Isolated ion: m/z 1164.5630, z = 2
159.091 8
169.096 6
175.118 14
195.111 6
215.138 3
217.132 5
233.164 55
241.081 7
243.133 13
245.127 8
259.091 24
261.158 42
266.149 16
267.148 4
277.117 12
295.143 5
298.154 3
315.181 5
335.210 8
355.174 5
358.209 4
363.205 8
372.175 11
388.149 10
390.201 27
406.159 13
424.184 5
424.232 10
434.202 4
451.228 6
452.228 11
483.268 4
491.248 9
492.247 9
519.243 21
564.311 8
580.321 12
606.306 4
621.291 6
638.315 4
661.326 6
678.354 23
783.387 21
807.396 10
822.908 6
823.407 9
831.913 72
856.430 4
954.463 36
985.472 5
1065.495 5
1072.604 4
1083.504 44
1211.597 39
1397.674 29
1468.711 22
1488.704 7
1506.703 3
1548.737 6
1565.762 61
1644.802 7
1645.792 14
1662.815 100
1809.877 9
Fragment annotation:
175.118: y1 +R
451.228: y3 +FE
564.311: y4 +L
678.354: y5 +N
807.396: y6 +E
954.463: y7 +F
1083.504: y8 +E
1211.597: y9 +K
606.306: y9++
1397.674: y10 +W
1468.711: y11 +A
1565.762: y12 +P
783.387: y12++
1662.815: y13 +P
831.913: y13++
1809.877: y14 +F
261.158: b2 +FL
390.201: b3 +E
519.243: b4 +E
434.202: y3-NH3
661.326: y5-NH3
1065.495: y8-H2O
1548.737: y12-NH3
1644.802: y13-H2O
1645.792: y13-NH3
822.908: y13-H2O++
823.407: y13-NH3++
233.164: a2
491.248: a4
169.096: internal PA
195.111: internal PP
215.138: internal LE-CO
217.132: internal FP-CO
241.081: internal EE-H2O
243.133: internal LE
245.127: internal FP
259.091: internal EE
266.149: internal PPA
277.117: internal EF
315.181: internal WK
355.174: internal PAW
372.175: internal LEE
388.149: internal EEF-H2O
406.159: internal EEF
452.228: internal PPAW
483.268: internal PAWK
580.321: internal PPAWK
159.091: imm(W)
Proposed peptide: FLEEFPPAWKEFENLFER (0.99)
Modifications: none
Chemical formula: C113H154N24O30
Calculated mass: 2327.1263 Da
Mass error: -6.4 ppm
Matched intensity: 91%
Bond coverage: 15 of 17
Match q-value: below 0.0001
Order taken from the database: F1-L2, F16-E17

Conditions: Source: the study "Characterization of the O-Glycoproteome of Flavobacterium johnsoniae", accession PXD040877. Sample origin: Flavobacterium johnsoniae UW101. Sample details: strain: UW101; material: soluble fraction; extract: SDS-PAGE gel bands, trypsin digest. Enzyme used for proteolysis: trypsin. Run on Orbitrap Fusion Lumos.